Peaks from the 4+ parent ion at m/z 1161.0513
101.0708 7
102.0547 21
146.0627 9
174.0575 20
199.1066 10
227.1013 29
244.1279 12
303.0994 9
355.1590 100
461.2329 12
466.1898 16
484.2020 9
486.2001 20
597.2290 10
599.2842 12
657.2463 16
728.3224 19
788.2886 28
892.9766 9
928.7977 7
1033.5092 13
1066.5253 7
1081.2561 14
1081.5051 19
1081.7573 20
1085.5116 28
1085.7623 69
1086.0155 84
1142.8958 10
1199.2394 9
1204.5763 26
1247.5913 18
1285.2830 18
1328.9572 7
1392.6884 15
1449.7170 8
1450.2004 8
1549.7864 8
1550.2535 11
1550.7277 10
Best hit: [Acetyl]-MEPEQMLEGQTQVAENPHSEYGLTDNVERIVENEKINAEK (90%)
Mods: acetylation on the N-terminus
Calculated monoisotopic mass: 4640.1647 Da
Mass error: +2.5 ppm
Intensity explained: 54%
Bonds covered: 13 of 39
From protein: Protein dpy-30 homolog (DPY30, Q9C005)
Position in protein: 1-40
Species: Homo sapiens
Observed mass: 4640.176 Da
Residues the ladder does not order: P3-Q5, G9-Q10, T11-Q12, A14-E15, P17-D25, N26-I36, N37-K40
Peak annotations: Imm-Q 101.0708 | Imm-E 102.0547 | a(1) 146.0627 | b(1) 174.0575 | b(2) 303.0994 | int(PEQ) 355.1590 | y(4) 461.2329 | int(EPEQ) 484.2020 | int(PEQM) 486.2001 | int(PEQML) 599.2842 | b(5) 657.2463 | int(PEQMLE) 728.3224 | b(6) 788.2886 | y(15)^2+ 892.9766 | y(24)^3+ 928.7977 | y(27)^3+ 1033.5092 | y(28)^3+ 1066.5253 | y(30)^3+ 1142.8958 | y(32)^3+ 1204.5763 | y(33)^3+ 1247.5913 | y(34)^3+ 1285.2830 | y(35)^3+ 1328.9572 | y(24)^2+ 1392.6884 | y(25)^2+ 1449.7170

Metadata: Sample species: Homo sapiens. Proteins were digested with trypsin. Fragmentation was carried out by HCD.